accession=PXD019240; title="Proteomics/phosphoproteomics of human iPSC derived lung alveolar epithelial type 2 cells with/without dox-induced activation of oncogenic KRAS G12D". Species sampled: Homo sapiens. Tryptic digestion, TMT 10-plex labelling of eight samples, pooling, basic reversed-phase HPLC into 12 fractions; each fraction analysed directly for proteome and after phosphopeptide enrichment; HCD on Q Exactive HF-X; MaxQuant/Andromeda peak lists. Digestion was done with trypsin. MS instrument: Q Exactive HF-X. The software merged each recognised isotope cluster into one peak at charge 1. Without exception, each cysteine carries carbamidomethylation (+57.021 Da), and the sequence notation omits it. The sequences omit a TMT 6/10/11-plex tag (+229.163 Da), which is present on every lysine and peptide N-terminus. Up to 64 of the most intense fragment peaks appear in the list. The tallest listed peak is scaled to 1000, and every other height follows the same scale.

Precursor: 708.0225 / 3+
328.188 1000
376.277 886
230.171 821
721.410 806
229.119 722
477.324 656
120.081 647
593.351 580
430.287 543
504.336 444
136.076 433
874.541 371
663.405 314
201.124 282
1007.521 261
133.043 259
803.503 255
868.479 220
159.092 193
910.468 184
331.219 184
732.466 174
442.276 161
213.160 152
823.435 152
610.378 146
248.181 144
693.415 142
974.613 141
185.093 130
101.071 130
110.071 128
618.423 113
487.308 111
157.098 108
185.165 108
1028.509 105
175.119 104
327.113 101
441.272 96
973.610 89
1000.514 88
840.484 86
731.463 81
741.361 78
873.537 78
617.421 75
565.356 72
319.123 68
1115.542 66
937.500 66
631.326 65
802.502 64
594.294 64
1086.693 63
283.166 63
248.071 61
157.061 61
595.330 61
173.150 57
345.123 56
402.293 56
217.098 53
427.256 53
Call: TVYQFCSPSCWTK, 99%
Modifications: only the fixed ones
Chemical formula: C90[13C]8H146N20[15N]2O26S2
Calculated mass: 2121.0429 Da
Error: +1.3 ppm
Matched intensity: 59%
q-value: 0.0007
From protein: Zinc finger MYM-type protein 3 (ZMYM3, Q14202)
Protein positions: 565-577
Organism: Homo sapiens
Observed mass: 2121.046 Da
Assigned peaks:
ion	m/z
y1	376.277
y2	477.324
y3	663.405
y4	823.435
y5	910.468
y6	1007.521
b1	331.219
b2	430.287
b3	593.351
b4	721.410
b5	868.479
b6	1028.509
b7	1115.542
a2	402.293
a3	565.356
a4	693.415
a5	840.484
a6	1000.514
internal-SP-28	157.098
internal-SP	185.093
internal-CS	248.071
internal-CSP-18	327.113
internal-CSP	345.123
imm(Q)	101.071
imm(F)	120.081
imm(C(cam))	133.043
imm(Y)	136.076
imm(W)	159.092
whole tag	230.171